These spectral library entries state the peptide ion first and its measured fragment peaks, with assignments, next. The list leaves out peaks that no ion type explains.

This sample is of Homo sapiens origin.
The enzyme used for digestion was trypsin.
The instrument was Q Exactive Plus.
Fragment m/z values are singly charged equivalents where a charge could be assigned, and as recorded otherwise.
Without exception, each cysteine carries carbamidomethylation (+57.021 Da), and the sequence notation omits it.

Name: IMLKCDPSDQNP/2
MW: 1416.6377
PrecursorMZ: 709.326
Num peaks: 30
101.071 65 immonium Q
116.071 999 y1+
185.093 30 internal-PS
212.102 130 y2-H2O+
213.087 241 y2-NH3+
217.137 798 a2+
230.114 325 y2+
242.185 130 internal-LK
243.110 76 internal-QN
244.093 104 internal-DQ
245.132 721 b2+
341.146 58 y3-NH3+
358.135 55 internal-DQN
358.174 42 y3+
358.211 144 b3+
428.179 62 internal-PSDQ
486.310 36 b4+
542.219 131 y5-H2O+
543.209 59 y5-NH3+
640.256 33 y6-NH3+
651.794 156 b11++
657.285 178 y6+
761.368 591 b6+
1060.470 718 b9+
1156.493 77 y10-NH3+
1173.515 225 y10+
1188.537 575 b10+
1285.556 448 b11-NH3+
1302.585 252 b11+
1304.562 150 y11+
Match probability: 99%